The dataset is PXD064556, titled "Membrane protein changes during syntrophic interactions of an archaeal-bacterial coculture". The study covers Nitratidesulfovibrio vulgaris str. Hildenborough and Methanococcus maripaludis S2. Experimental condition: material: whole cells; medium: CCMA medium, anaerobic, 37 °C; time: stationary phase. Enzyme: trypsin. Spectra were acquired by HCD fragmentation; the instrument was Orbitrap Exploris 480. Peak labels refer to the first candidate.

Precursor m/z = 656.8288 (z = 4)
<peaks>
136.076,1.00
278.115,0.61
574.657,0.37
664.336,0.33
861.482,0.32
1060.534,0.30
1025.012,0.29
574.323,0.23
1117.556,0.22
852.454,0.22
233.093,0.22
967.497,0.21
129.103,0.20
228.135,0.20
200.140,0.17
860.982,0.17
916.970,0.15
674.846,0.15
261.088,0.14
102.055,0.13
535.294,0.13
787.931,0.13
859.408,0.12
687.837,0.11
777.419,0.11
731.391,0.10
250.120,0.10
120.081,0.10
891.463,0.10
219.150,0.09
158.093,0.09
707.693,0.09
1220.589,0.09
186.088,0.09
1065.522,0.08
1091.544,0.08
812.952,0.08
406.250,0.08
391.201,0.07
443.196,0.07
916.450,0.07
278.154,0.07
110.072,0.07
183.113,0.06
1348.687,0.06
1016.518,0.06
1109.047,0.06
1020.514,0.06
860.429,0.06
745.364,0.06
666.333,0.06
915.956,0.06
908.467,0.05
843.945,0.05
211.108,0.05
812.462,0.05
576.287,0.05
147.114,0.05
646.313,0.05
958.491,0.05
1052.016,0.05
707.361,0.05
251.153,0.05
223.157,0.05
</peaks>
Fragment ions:
mz,ion
147.114,y1
278.154,y2
406.250,y3
535.294,y4
664.336,y5
777.419,y6
891.463,y7
1020.514,y8
1091.544,y9
1220.589,y10
1348.687,y11
674.846,y11++
731.391,y12++
787.931,y13++
852.454,y14++
916.970,y15++
967.497,y16++
1025.012,y17++
1060.534,y18++
707.361,y18+++
1117.556,y19++
745.364,y19+++
278.115,b2
391.201,b3
576.287,b5
129.103,y1-H2O
666.333,y11-NH3++
843.945,y14-NH3++
908.467,y15-NH3++
958.491,y16-H2O++
1052.016,y18-NH3++
1109.047,y19-NH3++
261.088,b2-NH3
250.120,a2
158.093,int(NA-CO)
186.088,int(NA)
200.140,int(NL-CO)
228.135,int(NL)
102.055,imm. E
136.076,imm. Y
707.693,y18+++ 13C
Candidates, best first:
#1 YNLNADTEELIKEAENIEEKMK: almost certain, 99%
Formula: C112H182N28O42S | Mass error: +6.6 ppm | Intensity explained: 71% | Backbone bonds with an ion: 20 of 21 | Protein match: Conserved hypothetical archaeal protein (MMP0914, Q6LYS4) | Location: 193-214 | Organism: Methanococcus maripaludis | Observed mass: 2623.286 Da